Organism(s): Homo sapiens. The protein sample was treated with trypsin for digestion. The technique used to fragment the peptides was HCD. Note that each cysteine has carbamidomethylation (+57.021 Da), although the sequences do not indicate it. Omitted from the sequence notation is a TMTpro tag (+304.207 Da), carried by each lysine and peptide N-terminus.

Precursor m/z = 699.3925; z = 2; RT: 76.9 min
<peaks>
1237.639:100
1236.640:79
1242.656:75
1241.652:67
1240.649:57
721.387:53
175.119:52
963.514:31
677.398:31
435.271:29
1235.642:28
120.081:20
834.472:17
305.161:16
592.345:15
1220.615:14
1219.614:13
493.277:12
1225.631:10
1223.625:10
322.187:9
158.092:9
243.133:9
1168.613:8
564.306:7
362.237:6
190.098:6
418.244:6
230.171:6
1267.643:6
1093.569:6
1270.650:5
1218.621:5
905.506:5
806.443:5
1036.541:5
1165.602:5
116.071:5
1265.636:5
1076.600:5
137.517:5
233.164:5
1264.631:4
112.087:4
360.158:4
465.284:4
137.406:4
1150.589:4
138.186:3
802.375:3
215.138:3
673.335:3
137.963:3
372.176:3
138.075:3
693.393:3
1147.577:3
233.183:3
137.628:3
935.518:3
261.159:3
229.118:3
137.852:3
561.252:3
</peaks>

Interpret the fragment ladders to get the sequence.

In neutral form, the 2+ precursor at m/z 699.3925 has a mass of 1396.770 Da.

y ladder, read from the C-terminal end, beginning with water plus a proton (19.018):
y1 175.119: +156.101 = R
y2 322.187: +147.068 = F
y3 435.271: +113.084 = L/I
y5 677.398: +242.127 = a gap that fits E + L/I (order open)
y6 806.443: +129.045 = E
y7 905.506: +99.063 = V
y8 1036.541: +131.035 = M
Step from the final y ion to the whole peptide (MH+): 361.24 = G with the terminal +304.21

From the N-terminus, the b series, with one proton (1.007) as its origin:
b1 362.237: +361.230 = G with the terminal +304.21
b2 493.277: +131.040 = M
b3 592.345: +99.068 = V
b4 721.387: +129.042 = E
b5 834.472: +113.085 = L/I
b6 963.514: +129.042 = E
b7 1076.600: +113.086 = L/I
Remainder from the last b ion to MH+ minus water: 303.17 = a gap that fits F + R (order open)

The peptide matched here is GMVEIELFR; its mass is calculated as 1396.771 Da. Caveat: nothing in these steps tells L from I.

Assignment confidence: high
Peak identities:
112.087  Imm-R-NH3
120.081  Imm-F
158.092  y1-NH3+
175.119  y1+
305.161  y2-NH3+
322.187  y2+
360.158  MVE internal
362.237  b1+
372.176  EIE internal
418.244  y3-NH3+
435.271  y3+
465.284  a2+
493.277  b2+
592.345  b3+
677.398  y5+
693.393  a4+
721.387  b4+
806.443  y6+
834.472  b5+
905.506  y7+
935.518  a6+
963.514  b6+
1036.541  y8+
1076.600  b7+